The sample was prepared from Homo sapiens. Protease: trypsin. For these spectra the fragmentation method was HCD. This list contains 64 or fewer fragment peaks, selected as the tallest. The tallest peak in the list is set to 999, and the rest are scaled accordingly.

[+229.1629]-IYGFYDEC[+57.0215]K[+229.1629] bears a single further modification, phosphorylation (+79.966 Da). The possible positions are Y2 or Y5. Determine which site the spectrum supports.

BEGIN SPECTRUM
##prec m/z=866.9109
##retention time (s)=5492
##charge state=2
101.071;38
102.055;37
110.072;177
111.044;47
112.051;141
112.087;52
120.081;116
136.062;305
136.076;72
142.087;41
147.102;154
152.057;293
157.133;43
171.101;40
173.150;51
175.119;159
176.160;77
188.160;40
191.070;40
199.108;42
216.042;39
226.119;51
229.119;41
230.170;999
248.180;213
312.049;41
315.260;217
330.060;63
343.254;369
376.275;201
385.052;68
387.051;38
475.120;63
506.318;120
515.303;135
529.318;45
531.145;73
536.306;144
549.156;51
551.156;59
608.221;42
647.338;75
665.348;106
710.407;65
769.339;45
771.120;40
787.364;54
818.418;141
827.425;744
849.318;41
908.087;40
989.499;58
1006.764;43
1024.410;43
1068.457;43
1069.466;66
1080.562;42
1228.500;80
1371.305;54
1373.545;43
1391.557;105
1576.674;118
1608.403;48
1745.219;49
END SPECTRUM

The residue carrying it is Y5: [+229.1629]-IYGFY[+79.9663]DEC[+57.0215]K[+229.1629]. The modification must be on Y5, not on Y2, to fit b2 at 506.318 and b4 at 710.407.

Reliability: 99%
Marked peaks:
102.055	imm E
120.081	imm F
136.076	imm Y
216.042	imm Y(ph)
230.170	tag ion
315.260	a1
343.254	b1
376.275	y1
506.318	b2
536.306	y2
647.338	y3-H2O
665.348	y3
710.407	b4
1068.457	b6